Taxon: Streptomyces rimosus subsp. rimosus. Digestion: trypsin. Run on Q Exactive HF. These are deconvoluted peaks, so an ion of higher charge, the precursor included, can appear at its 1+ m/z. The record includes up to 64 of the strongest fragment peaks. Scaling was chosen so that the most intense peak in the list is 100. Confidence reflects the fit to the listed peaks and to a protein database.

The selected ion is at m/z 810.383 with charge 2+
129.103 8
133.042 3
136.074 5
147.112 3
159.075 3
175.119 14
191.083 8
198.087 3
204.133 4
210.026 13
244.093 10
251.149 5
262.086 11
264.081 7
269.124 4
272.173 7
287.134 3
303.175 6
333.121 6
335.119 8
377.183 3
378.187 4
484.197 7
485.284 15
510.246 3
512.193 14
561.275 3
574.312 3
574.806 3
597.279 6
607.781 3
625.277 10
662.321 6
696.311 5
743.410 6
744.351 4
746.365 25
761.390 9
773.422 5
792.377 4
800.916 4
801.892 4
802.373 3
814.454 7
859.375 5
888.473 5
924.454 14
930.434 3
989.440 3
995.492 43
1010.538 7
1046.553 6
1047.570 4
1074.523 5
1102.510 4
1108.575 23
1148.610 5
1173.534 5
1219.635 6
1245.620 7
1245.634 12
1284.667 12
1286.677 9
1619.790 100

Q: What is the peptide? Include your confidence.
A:
* DAGMHLAYVTNNASR (firm, 99%)

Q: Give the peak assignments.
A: 136.074 -> immonium Y, 159.075 -> a2, 175.119 -> y1, 244.093 -> b3, 484.197 -> a5, 512.193 -> b5, 561.275 -> y5, 597.279 -> a6, 625.277 -> b6, 662.321 -> y6, 696.311 -> b7, 761.390 -> y7, 859.375 -> b8, 924.454 -> y8, 995.492 -> y9, 1108.575 -> y10, 1173.534 -> b11, 1245.634 -> y11

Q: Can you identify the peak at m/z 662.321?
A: The peak at m/z 662.321 is the ion y6, which here means the last 6 residues (TNNASR), charge 1+.

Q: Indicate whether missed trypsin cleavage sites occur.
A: No.

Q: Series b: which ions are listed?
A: b3, b5, b6, b7, b8 and b11.

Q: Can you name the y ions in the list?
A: y1, y5, y6, y7, y8, y9, y10 and y11.